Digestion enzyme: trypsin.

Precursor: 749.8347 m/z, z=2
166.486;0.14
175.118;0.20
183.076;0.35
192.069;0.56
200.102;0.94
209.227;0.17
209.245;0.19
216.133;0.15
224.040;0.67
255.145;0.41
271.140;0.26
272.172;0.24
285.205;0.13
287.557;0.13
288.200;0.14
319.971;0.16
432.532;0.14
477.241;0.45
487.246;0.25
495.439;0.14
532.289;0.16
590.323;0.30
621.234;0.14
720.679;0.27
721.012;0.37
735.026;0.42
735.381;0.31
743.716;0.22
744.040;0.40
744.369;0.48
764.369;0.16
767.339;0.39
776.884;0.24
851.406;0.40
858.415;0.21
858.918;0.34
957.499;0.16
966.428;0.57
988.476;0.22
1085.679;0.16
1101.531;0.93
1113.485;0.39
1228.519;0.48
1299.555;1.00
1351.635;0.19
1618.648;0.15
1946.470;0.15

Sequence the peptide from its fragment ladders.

The precursor's neutral mass is 1497.655 Da, given m/z 749.8347 and charge 2+.

y ions in order from the C-terminus, measured from water plus a proton (19.018):
y1 175.118: +156.100 = R
y(n) 477.241: +302.123 = tentatively C(+71.04) + K, or C(+71.04) + Q, order unknown
y(n) 590.323: +113.082 = L/I
y(n) 764.369: +174.046 = C(+71.04)
y(n) 851.406: +87.037 = S
y(n) 966.428: +115.022 = D
y(n) 1113.485: +147.057 = F
y(n) 1228.519: +115.034 = D
y(n) 1299.555: +71.036 = A
Gap from the last y ion to MH+: 199.11 = tentatively A + Q, order unknown

b series, read from the N-terminus, beginning at a proton (1.007):
b2 200.102: +199.095 = tentatively A + Q, order unknown
b3 271.140: +71.038 = A

So far the sequence reads {199.095}ADFDSC(+71.04)L{302.123}R, with masses in place of the unread parts. I and L are not distinguished.

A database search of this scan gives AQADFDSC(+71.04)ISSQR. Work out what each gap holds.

199.095 Da is AQ, whose residues add up to 199.096.
302.123 Da is SSQ, whose residues add up to 302.123.
The whole peptide comes to 1497.652 Da, against 1497.655 measured.

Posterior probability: 99%
Peak annotations: 175.118: y1, 183.076: b2-NH3, 200.102: b2, 271.140: b3, 477.241: y4, 590.323: y5, 764.369: y6, 851.406: y7, 966.428: y8, 1113.485: y9, 1228.519: y10, 1299.555: y11